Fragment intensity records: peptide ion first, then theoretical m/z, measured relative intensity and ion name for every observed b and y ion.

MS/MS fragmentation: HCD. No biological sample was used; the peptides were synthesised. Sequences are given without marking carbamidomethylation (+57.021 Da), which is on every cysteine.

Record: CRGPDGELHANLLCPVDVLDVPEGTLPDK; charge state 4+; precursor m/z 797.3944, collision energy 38
147.113	11	y1+
159.073	3	b2++
262.140	7	y2+
287.166	3	y5++
317.139	4	b2+
359.193	61	y3+
428.724	24	y8++
472.277	14	y4+
478.258	3	y9++
511.727	20	b9++
547.246	27	b10++
586.240	18	b5+
604.267	85	b11++
630.346	17	y6+
660.809	100	b12++
717.351	61	b13++
759.388	7	y7+
772.304	9	b7+
797.367	72	b14++
845.893	3	b15++
856.441	75	y8+
885.388	14	b8+
895.427	9	b16++
952.941	29	b17++
955.509	10	y9+
1002.475	3	b18++
1022.447	10	b9+
1070.536	14	y10+
1093.484	4	b10+
1116.530	5	b20++
1183.620	8	y11+
1207.527	3	b11+
1320.611	3	b12+
1397.716	4	y13+
1433.695	9	b13+

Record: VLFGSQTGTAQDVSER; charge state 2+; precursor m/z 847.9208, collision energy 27
175.119	26	y1+
213.160	61	b2+
391.194	38	y3+
490.262	14	y4+
605.289	22	y5+
733.348	40	y6+
741.845	45	y14++
804.385	40	y7+
905.432	24	y8+
962.454	100	y9+
1063.501	72	y10+
1191.560	32	y11+
1278.592	33	y12+
1335.614	42	y13+
1482.682	27	y14+

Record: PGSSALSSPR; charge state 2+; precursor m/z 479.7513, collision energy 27
155.081	56	b2+
175.119	20	y1+
242.114	29	b3+
272.172	27	y2+
359.198	14	y7++
359.204	14	y3+
400.183	11	b5+
446.236	53	y4+
513.267	14	b6+
559.320	52	y5+
630.357	27	y6+
717.389	37	y7+
804.421	63	y8+
861.442	100	y9+

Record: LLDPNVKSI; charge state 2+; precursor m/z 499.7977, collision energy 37
132.102	12	y1+
219.134	19	y2+
227.175	74	b2+
329.200	32	y6++
342.202	33	b3+
347.229	100	y3+
386.714	2	y7++
446.297	28	y4+
553.298	2	b5+
560.340	16	y5+
652.366	2	b6+
657.393	87	y6+
772.420	17	y7+
885.504	4	y8+

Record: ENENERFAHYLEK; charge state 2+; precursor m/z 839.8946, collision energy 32
147.113	22	y1+
244.093	6	b2+
276.155	23	y2+
373.135	2	b3+
389.239	31	y3+
495.717	2	b8++
532.288	2	y8++
552.303	26	y4+
564.247	100	b9++
645.779	64	b10++
653.831	4	y10++
689.362	12	y5+
702.321	29	b11++
718.352	3	y11++
760.399	4	y6+
766.842	34	b12++
772.322	7	b6+
775.373	10	y12++
907.467	3	y7+
919.390	4	b7+
990.428	43	b8+
1063.568	3	y8+
1127.486	44	b9+
1290.550	17	b10+
1306.654	3	y10+
1403.634	12	b11+
1435.696	2	y11+
1532.676	4	b12+

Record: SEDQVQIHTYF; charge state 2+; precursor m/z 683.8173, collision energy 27
166.086	42	y1+
217.082	100	b2+
329.150	15	y2+
332.109	38	b3+
430.197	3	y3+
460.167	49	b4+
469.222	2	b8++
518.267	4	y8++
519.746	8	b9++
559.236	34	b5+
567.256	72	y4+
680.340	34	y5+
687.294	11	b6+
800.378	9	b7+
808.399	66	y6+
907.467	58	y7+
937.437	10	b8+
1035.526	20	y8+
1038.485	16	b9+
1150.553	69	y9+
1201.548	9	b10+

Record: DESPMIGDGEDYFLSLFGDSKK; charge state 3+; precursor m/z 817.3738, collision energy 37
147.113	20	y1+
245.077	96	b2+
275.208	17	y2+
332.109	21	b3+
362.240	39	y3+
429.162	9	b4+
534.288	45	y5+
681.357	70	y6+
794.441	37	y7+
881.473	100	y8+
889.418	14	y16++
994.557	59	y9+
1141.625	43	y10+
1304.688	13	y11+